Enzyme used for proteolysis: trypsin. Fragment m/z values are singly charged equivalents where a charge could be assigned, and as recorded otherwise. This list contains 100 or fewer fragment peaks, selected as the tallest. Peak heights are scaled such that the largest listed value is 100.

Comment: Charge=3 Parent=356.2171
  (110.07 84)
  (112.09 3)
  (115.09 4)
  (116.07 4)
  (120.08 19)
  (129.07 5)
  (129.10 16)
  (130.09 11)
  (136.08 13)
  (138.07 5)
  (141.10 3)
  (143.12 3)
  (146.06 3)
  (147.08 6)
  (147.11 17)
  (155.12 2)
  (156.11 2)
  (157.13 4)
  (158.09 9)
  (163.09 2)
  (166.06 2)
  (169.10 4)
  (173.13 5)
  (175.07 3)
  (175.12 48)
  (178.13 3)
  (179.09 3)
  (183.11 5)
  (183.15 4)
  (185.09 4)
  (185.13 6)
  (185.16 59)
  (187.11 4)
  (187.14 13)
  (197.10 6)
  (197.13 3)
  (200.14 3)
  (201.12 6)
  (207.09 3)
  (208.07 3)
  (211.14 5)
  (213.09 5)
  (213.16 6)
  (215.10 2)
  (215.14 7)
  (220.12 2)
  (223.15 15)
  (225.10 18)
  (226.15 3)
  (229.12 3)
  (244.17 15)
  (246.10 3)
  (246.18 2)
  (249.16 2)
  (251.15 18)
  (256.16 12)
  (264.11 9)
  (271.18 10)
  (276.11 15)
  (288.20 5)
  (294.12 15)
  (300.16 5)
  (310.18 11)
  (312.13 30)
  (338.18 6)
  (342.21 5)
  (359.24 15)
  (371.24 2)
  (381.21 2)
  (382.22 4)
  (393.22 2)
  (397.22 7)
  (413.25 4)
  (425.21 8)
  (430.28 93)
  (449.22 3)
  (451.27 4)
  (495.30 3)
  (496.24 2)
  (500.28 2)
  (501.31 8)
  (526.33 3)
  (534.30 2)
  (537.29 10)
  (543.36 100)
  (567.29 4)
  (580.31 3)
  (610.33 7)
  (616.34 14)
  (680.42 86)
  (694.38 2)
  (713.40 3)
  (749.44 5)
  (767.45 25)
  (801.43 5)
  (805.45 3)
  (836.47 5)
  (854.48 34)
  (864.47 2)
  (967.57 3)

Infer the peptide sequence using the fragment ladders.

The neutral mass calculated from the precursor m/z 356.2171 and charge 3+ is 1065.629 Da.

We read the y series from the C-terminus, starting from water plus a proton (19.018):
y1 175.12: +156.10 = R
y2 288.20: +113.08 = L/I
y3 359.24: +71.04 = A
y4 430.28: +71.04 = A
y5 543.36: +113.08 = L/I
y6 680.42: +137.06 = H
y7 767.45: +87.03 = S
y8 854.48: +87.03 = S
y9 967.57: +113.09 = L/I
Going from the last y ion to the whole peptide (MH+): 99.07 = V

The assignment is VISSHLAAIR, and calculation gives its mass as 1065.629 Da. The steps do not tell L from I, so the letters chosen there are not shown by the ladders.

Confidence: 99%
Explained peaks: 543.36 = y5, 430.28 = y4, 680.42 = y6, 110.07 = imm(H), 185.16 = a2, 175.12 = y1, 854.48 = y8, 312.13 = SSH internal, 767.45 = y7, 251.15 = HL internal, 225.10 = SH internal, 359.24 = y3, 223.15 = HL-CO internal, 294.12 = SSH-H2O internal, 271.18 = y2-NH3, 158.09 = y1-NH3, 425.21 = ISSH internal, 147.08 = SS-CO internal, 338.18 = SHL internal, 213.16 = b2, 201.12 = IS internal, 185.13 = LA internal, 197.10 = SH-CO internal, 288.20 = y2, 749.44 = y7-H2O, 836.47 = y8-H2O, 342.21 = y3-NH3, 183.11 = IS-H2O internal, 173.13 = IS-CO internal, 157.13 = LA-CO internal, 413.25 = y4-NH3, 207.09 = SH-H2O internal, 967.57 = y9, 112.09 = imm(R-NH3), 526.33 = y5-NH3, 175.07 = SS internal, 393.22 = HLAA internal, 381.21 = b8-H2O^2